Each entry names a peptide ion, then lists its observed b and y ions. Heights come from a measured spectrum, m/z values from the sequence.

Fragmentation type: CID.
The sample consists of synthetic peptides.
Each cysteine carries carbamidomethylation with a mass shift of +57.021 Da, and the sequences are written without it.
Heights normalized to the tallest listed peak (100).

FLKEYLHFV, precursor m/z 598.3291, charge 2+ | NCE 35
• {261.160, 13} "b2"
• {265.155, 23} "y2"
• {389.255, 3} "b3"
• {397.726, 1} "b6^2"
• {402.214, 20} "y3"
• {466.255, 80} "b7^2"
• {468.253, 70} "y7^2"
• {515.298, 12} "y4"
• {518.297, 15} "b4"
• {524.795, 8} "y8^2"
• {539.790, 100} "b8^2"
• {678.361, 19} "y5"
• {681.361, 8} "b5"
• {794.445, 19} "b6"
• {807.404, 31} "y6"
• {931.504, 45} "b7"
• {935.499, 39} "y7"
• {1048.583, 1} "y8"

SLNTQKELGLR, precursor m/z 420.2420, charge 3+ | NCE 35
• {173.116, 28} "y3^2"
• {201.123, 18} "b2"
• {229.658, 2} "y4^2"
• {288.203, 2} "y2"
• {336.687, 2} "b6^2"
• {345.224, 25} "y3"
• {358.227, 3} "y6^2"
• {401.209, 13} "b7^2"
• {458.309, 20} "y4"
• {472.780, 14} "y8^2"
• {529.801, 100} "y9^2"
• {544.273, 1} "b5"
• {586.343, 2} "y10^2"
• {587.351, 4} "y5"
• {801.410, 4} "b7"

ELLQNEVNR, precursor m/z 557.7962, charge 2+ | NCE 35
• {175.119, 6} "y1"
• {243.134, 19} "b2"
• {289.162, 49} "y2"
• {356.218, 11} "b3"
• {380.191, 30} "y6^2"
• {388.230, 52} "y3"
• {436.733, 79} "y7^2"
• {484.277, 9} "b4"
• {493.275, 4} "y8^2"
• {517.273, 33} "y4"
• {598.320, 3} "b5"
• {631.316, 100} "y5"
• {727.362, 5} "b6"
• {759.374, 53} "y6"
• {826.430, 5} "b7"
• {872.458, 29} "y7"
• {940.473, 3} "b8"

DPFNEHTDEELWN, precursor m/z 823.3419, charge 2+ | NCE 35
• {319.140, 8} "y2"
• {432.224, 2} "y3"
• {561.267, 1} "y4"
• {607.733, 5} "b10^2"
• {664.276, 18} "b11^2"
• {690.309, 1} "y5"
• {717.302, 1} "y11^2"
• {740.300, 2} "b6"
• {757.315, 100} "b12^2"
• {765.828, 4} "y12^2"
• {805.336, 4} "y6"
• {841.348, 1} "b7"
• {956.374, 2} "b8"
• {1085.417, 5} "b9"
• {1214.460, 14} "b10"
• {1286.528, 1} "y10"
• {1327.544, 48} "b11"
• {1513.623, 3} "b12"

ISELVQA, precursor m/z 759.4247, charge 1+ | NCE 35
• {317.182, 7} "y3"
• {330.166, 15} "b3"
• {430.266, 9} "y4"
• {443.250, 15} "b4"
• {542.318, 100} "b5"
• {559.309, 6} "y5"
• {646.341, 1} "y6"
• {670.377, 70} "b6"